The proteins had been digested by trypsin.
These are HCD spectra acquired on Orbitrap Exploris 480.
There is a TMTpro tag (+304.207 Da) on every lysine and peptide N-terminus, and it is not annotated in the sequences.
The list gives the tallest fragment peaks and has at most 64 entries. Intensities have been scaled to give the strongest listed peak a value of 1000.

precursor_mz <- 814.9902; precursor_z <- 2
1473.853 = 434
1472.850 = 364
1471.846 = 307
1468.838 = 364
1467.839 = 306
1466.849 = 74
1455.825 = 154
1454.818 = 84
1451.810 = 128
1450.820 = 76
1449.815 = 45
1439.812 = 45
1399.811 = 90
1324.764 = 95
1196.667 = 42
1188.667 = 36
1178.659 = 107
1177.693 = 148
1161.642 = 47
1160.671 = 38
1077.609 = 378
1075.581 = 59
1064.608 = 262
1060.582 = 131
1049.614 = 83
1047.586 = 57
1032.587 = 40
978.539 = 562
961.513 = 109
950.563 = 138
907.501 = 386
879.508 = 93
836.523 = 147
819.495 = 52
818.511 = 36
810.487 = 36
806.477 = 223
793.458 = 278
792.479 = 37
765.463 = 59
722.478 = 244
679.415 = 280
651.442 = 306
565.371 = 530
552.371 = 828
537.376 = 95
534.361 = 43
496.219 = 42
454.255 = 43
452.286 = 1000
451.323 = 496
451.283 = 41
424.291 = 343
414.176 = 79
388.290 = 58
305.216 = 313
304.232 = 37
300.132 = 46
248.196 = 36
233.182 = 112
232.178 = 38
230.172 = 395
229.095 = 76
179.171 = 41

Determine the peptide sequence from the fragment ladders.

The precursor's neutral mass is 1627.966 Da, given m/z 814.9902 and charge 2+.

y series, C-terminal end first, starting from the mass of water plus a proton (19.018):
y1 451.323: +432.305 = K(+304.21)
y2 552.371: +101.048 = T
y3 651.442: +99.071 = V
y4 722.478: +71.036 = A
y5 836.523: +114.045 = N
y6 950.563: +114.040 = N
y7 1064.608: +114.045 = N
y8 1177.693: +113.085 = L/I
Subtract the last y ion from the whole peptide (MH+): 451.28 = F with the terminal +304.21

Beginning at a proton (1.007), read the b ions from the N-terminus:
b1 452.286: +451.279 = F with the terminal +304.21
b2 565.371: +113.085 = L/I
b3 679.415: +114.044 = N
b4 793.458: +114.043 = N
b5 907.501: +114.043 = N
b6 978.539: +71.038 = A
b7 1077.609: +99.070 = V
b8 1178.659: +101.050 = T
Delta (MH+ - H2O - last b): 432.30 = K(+304.21)

Result: FINNNAVTK, 1627.954 Da (calculated). These steps cannot tell L from I.

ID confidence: 0.99
Identified fragments:
229.10  internal-NN
300.13  internal-NNA
305.22  whole tag
414.18  internal-NNNA
424.29  a1
451.32  y1
452.29  b1
534.36  y2-H2O
537.38  a2
552.37  y2
565.37  b2
651.44  y3
679.42  b3
722.48  y4
765.46  a4
793.46  b4
806.48  precursor-NH3²⁺
818.51  y5-H2O
819.50  y5-NH3
836.52  y5
879.51  a5
907.50  b5
950.56  y6
961.51  b6-NH3
978.54  b6
1047.59  y7-NH3
1049.61  a7
1060.58  b7-NH3
1064.61  y7
1077.61  b7
1160.67  y8-NH3
1177.69  y8
1178.66  b8